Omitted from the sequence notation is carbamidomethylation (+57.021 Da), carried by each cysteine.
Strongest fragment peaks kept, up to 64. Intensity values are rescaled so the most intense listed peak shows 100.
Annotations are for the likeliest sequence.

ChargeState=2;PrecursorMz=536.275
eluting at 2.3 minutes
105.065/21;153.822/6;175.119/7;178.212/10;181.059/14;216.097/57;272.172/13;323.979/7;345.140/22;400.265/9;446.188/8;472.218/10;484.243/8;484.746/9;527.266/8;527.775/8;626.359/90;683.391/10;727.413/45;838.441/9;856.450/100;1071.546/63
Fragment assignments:
- 175.119: y1
- 272.172: y2
- 400.265: y3
- 626.359: y5
- 727.413: y6
- 856.450: y7
- 216.097: b2
- 345.140: b3
- 446.188: b4
- 838.441: y7-H2O
- 484.243: y8-NH3^2
- 527.266: precursor-H2O^2
- 1071.546: precursor
- 484.746: y8-NH3^2 M+1
Call: SQETPEKPR
Estimated probability: 99%
Chemical formula: C44H74N14O17; Monoisotopic mass: 1070.5356 Da; Precursor neutral mass: 1070.535 Da

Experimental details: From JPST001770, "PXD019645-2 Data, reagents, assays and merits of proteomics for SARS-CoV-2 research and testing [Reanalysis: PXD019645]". Enzyme: trypsin. The mass spectrometer was Orbitrap Fusion Lumos.